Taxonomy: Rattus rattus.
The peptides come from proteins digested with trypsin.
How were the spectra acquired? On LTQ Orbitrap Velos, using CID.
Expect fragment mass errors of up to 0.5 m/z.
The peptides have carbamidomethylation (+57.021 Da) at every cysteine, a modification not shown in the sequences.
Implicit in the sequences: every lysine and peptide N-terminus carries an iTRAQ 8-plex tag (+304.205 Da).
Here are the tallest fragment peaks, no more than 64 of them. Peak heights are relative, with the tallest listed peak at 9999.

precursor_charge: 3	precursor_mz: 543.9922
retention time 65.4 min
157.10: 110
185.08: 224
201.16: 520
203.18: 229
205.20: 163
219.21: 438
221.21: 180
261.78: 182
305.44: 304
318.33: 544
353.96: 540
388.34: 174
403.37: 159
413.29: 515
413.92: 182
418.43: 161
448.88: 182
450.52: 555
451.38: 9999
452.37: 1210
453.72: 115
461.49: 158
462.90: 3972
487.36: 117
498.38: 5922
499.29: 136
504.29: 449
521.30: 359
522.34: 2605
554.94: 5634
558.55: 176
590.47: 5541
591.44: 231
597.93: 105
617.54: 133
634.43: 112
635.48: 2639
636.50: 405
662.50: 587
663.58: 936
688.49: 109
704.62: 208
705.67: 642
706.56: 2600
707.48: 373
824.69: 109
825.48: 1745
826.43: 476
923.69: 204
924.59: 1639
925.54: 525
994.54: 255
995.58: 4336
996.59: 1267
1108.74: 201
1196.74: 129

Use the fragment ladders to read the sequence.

The precursor ion (m/z 543.9922, charge 3+) has a neutral mass of 1628.955 Da.

The y ladder begins at 19.018 (water plus a proton) and is read from the C-terminus:
y1 451.38: +432.36 = K(+304.21)
y2 522.34: +70.96 = A
y3 635.48: +113.14 = L/I
y4 706.56: +71.08 = A
Beyond the last y ion, up to the whole peptide (MH+): 923.40 = a gap that this step does not resolve

Reading from the N-terminal end, the b series starts at a proton (1.007):
b? 662.50: +661.49 = a gap that this step does not resolve
b? 825.48: +162.98 = Y
b? 924.59: +99.11 = V
b? 995.58: +70.99 = A
b? 1108.74: +113.16 = L/I
Taking water and the last b ion from MH+ leaves 503.21 = a mass that would fit A + K(+304.21)

What the steps support is <gap 661.49>YVALAK; they leave the rest open. Any L could be I.

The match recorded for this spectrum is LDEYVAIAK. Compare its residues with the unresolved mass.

661.49 Da is [iTRAQ8plex]-LDE, whose residues add up to 661.359.
Calculated mass 1628.960 Da; observed 1628.955 Da.

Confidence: 99%
Matched peaks: 451.38: y1; 522.34: y2; 635.48: y3; 318.33: y3++; 706.56: y4; 353.96: y4++; 662.50: b3; 825.48: b4; 413.29: b4++; 924.59: b5; 462.90: b5++; 995.58: b6; 498.38: b6++; 1108.74: b7; 554.94: b7++; 590.47: b8++; 452.37: y1 13C; 636.50: y3 13C; 707.48: y4 13C; 826.43: b4 13C; 925.54: b5 13C; 996.59: b6 13C